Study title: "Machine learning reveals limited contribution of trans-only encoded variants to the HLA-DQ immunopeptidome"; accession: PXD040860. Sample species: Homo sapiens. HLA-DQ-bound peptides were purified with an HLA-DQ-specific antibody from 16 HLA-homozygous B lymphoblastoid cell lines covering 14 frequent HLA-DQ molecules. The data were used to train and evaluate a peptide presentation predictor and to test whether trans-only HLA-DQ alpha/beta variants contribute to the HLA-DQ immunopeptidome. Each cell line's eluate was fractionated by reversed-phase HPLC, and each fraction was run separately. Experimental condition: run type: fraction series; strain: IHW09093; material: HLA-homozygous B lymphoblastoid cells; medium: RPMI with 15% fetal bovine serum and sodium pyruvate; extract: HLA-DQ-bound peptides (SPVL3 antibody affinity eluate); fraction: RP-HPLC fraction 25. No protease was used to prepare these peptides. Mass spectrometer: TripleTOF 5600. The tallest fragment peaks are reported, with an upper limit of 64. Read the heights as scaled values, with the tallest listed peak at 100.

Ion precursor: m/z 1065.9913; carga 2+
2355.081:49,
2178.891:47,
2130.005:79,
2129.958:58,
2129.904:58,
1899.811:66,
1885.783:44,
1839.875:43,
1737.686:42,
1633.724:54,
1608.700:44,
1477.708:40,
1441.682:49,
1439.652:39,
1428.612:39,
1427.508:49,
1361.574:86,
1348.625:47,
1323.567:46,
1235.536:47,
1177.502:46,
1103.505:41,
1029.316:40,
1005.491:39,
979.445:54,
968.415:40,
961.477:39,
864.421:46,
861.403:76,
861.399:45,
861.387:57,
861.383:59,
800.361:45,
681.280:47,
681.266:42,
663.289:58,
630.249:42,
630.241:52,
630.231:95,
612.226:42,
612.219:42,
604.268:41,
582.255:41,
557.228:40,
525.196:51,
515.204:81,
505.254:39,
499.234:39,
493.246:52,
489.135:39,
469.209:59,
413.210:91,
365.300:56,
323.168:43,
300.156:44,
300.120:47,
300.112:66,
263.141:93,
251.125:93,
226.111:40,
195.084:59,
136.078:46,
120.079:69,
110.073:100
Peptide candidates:
1. LPSDSQDLGQHGLEEDFML - 90%
Precursor mass error: +4.9 ppm
Matched intensity: 15%
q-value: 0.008
From protein: Serglycin (SRGN, P10124)
Residues: 140-158
Taxon: Homo sapiens
Measured neutral mass: 2129.968 Da
Residues whose order the peaks leave open: L1-D4, S5-L13, E15-D16, M18-L19
Ions assigned:
y2: 263.141
b4: 413.210
b13: 1348.625
b14: 1477.708
b16^2: 861.383
Imm-H: 110.073
Imm-F: 120.079